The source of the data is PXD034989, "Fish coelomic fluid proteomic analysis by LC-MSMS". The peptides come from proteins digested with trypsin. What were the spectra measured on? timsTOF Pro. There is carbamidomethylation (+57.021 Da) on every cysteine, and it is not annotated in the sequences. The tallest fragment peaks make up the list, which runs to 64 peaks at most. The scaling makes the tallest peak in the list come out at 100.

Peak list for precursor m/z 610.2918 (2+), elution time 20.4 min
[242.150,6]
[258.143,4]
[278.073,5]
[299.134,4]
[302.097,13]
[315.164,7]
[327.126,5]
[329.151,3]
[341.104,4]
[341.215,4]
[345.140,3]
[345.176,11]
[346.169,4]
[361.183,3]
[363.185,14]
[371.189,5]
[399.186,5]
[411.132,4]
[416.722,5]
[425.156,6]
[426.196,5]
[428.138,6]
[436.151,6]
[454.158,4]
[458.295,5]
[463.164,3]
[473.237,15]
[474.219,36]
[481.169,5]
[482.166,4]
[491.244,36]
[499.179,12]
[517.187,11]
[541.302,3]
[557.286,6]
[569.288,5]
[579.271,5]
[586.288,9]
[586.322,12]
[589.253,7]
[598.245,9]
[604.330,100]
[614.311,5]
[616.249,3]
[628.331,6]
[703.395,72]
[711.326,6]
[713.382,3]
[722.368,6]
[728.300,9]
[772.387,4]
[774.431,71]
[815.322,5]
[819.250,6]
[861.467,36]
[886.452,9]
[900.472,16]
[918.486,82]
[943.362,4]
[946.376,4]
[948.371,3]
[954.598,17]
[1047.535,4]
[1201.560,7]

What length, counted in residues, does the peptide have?
Peptide length = 12 residues.

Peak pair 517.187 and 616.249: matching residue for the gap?
The peaks are 99.062 apart, matching valine (V) with residue mass 99.068.

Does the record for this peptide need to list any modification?
No, there is none to report.

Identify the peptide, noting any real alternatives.
DGEGSAVLQESK (secure, 99%)

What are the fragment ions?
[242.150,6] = LQ internal
[258.143,4] = SAV internal
[278.073,5] = ?
[299.134,4] = ?
[302.097,13] = b3
[315.164,7] = GSAV internal
[327.126,5] = QES-H2O internal
[329.151,3] = ?
[341.104,4] = b4-H2O
[341.215,4] = VLQ internal
[345.140,3] = QES internal
[345.176,11] = y3-H2O
[346.169,4] = ?
[361.183,3] = ?
[363.185,14] = y3
[371.189,5] = LQE internal
[399.186,5] = ?
[411.132,4] = ?
[416.722,5] = ?
[425.156,6] = ?
[426.196,5] = ?
[428.138,6] = b5-H2O
[436.151,6] = ?
[454.158,4] = ?
[458.295,5] = ?
[463.164,3] = ?
[473.237,15] = y4-H2O
[474.219,36] = y4-NH3
[481.169,5] = ?
[482.166,4] = ?
[491.244,36] = y4
[499.179,12] = b6-H2O
[517.187,11] = b6
[541.302,3] = ?
[557.286,6] = ?
[569.288,5] = ?
[579.271,5] = ?
[586.288,9] = ?
[586.322,12] = y5-H2O
[589.253,7] = ?
[598.245,9] = b7-H2O
[604.330,100] = y5
[614.311,5] = ?
[616.249,3] = b7
[628.331,6] = ?
[703.395,72] = y6
[711.326,6] = b8-H2O
[713.382,3] = ?
[722.368,6] = ?
[728.300,9] = ?
[772.387,4] = ?
[774.431,71] = y7
[815.322,5] = ?
[819.250,6] = ?
[861.467,36] = y8
[886.452,9] = ?
[900.472,16] = y9-H2O
[918.486,82] = y9
[943.362,4] = ?
[946.376,4] = ?
[948.371,3] = ?
[954.598,17] = ?
[1047.535,4] = y10
[1201.560,7] = ?

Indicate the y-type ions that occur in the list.
y3, y4, y5, y6, y7, y8, y9 and y10.